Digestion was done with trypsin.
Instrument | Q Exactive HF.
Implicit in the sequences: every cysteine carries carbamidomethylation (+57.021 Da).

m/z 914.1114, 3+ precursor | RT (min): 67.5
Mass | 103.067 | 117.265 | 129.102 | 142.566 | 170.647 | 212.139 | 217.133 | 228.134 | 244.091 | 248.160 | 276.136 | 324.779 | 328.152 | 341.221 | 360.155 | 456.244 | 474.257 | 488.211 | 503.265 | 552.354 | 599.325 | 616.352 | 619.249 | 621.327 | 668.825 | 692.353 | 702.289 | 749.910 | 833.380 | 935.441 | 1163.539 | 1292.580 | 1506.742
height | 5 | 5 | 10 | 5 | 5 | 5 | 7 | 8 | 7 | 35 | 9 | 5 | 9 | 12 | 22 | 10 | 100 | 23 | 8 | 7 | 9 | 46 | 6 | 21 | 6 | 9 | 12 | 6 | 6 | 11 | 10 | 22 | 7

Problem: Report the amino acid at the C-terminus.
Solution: K, lysine.

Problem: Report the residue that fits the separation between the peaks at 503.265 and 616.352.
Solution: The gap is 113.087, which matches leucine or isoleucine (L/I), residue mass 113.084.

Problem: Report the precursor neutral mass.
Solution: 2739.312 Da [(m/z − 1.00728) × 3].

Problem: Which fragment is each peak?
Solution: 248.160 [y(2)+ +TK] | 474.257 [y(4)+ +PE] | 621.327 [y(5)+ +F] | 692.353 [y(6)+ +A] | 935.441 [y(8)+ +NE] | 1163.539 [y(10)+ +DL] | 1292.580 [y(11)+ +E] | 1506.742 [y(13)+ +TI] | 276.136 [b(2)+ +M(ox)K] | 503.265 [b(4)+ +NL] | 616.352 [b(5)+ +I] | 129.102 [y(1)-H2O+] | 456.244 [y(4)-H2O+] | 212.139 [b(2)-CH4SO+] | 599.325 [b(5)-NH3+] | 228.134 [internal NL] | 244.091 [internal DQ] | 328.152 [internal PET] | 341.221 [internal NLI] | 360.155 [internal PFD] | 488.211 [internal PFDQ] | 619.249 [internal PFDQM]

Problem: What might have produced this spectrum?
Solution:
- M(ox)KNLIPFDQMTIEDLNEAFPETK (99%)

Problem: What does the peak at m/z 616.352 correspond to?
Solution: The ion at m/z 616.352 is b(5)+, corresponding to the first 5 residues (MKNLI), charge 1+.

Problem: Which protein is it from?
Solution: ATP synthase peripheral stalk subunit d, mitochondrial (ATP5PD, O75947), residues 122 to 144.

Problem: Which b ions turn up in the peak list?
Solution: b2, b4 and b5.